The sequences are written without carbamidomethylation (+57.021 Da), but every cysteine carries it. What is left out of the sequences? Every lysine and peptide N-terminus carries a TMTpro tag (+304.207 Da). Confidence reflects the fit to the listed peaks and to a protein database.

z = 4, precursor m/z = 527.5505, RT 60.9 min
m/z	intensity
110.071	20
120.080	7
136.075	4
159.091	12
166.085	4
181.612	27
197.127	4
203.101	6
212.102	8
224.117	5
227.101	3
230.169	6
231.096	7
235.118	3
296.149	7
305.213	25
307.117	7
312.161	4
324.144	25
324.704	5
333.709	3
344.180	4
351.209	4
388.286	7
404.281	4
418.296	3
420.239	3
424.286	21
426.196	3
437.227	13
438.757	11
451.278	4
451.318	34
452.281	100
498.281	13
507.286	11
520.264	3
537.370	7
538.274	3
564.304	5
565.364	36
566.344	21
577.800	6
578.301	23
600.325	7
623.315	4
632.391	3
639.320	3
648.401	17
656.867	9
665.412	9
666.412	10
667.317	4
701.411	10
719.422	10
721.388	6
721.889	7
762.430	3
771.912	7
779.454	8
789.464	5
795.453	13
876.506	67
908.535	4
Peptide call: FITEIWHPNVDK
Match probability: 0.99
Could also be: none found
Mods: only the fixed ones
Chemical formula: C87[13C]14H153N19[15N]4O25
Theoretical neutral mass: 2106.1759 Da
Precursor error: -1.4 ppm
Cleavages seen: 11 of 11
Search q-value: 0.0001
Protein: Ubiquitin-conjugating enzyme E2 G1 (UBE2G1, P62253)
Protein positions: 74-85
Fragment assignments:
* 110.071 = imm. H
* 120.080 = imm. F
* 159.091 = imm. W
* 203.101 = internal TE-CO
* 212.102 = internal PN
* 231.096 = internal TE
* 235.118 = internal HP
* 296.149 = internal WH-CO
* 305.213 = cleaved tag
* 324.144 = internal WH
* 344.180 = internal ITE
* 424.286 = a1
* 426.196 = internal PNVD
* 437.227 = internal IWH
* 438.757 = y5²⁺
* 451.318 = y1
* 452.281 = b1
* 498.281 = y6-H2O²⁺
* 507.286 = y6²⁺
* 537.370 = a2
* 565.364 = b2
* 566.344 = y2
* 600.325 = y7²⁺
* 648.401 = b3-H2O
* 656.867 = y8²⁺
* 665.412 = y3
* 666.412 = b3
* 721.388 = y9²⁺
* 721.889 = b9²⁺
* 762.430 = y4-NH3
* 771.912 = y10²⁺
* 779.454 = y4
* 795.453 = b4
* 876.506 = y5
* 908.535 = b5

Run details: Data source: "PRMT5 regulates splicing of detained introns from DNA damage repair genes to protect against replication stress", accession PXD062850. The analysed material came from Homo sapiens. Urea lysis, reduction and alkylation, chloroform-methanol precipitation, LysC/trypsin digestion, TMT labelling, basic pH reversed-phase fractionation (96 concatenated to 24, 12 analysed), LC-MS/MS on Orbitrap Eclipse. The sample: material: Merkel cell carcinoma cells. Digestion of the proteins employed trypsin. Acquisition: HCD on Orbitrap Eclipse.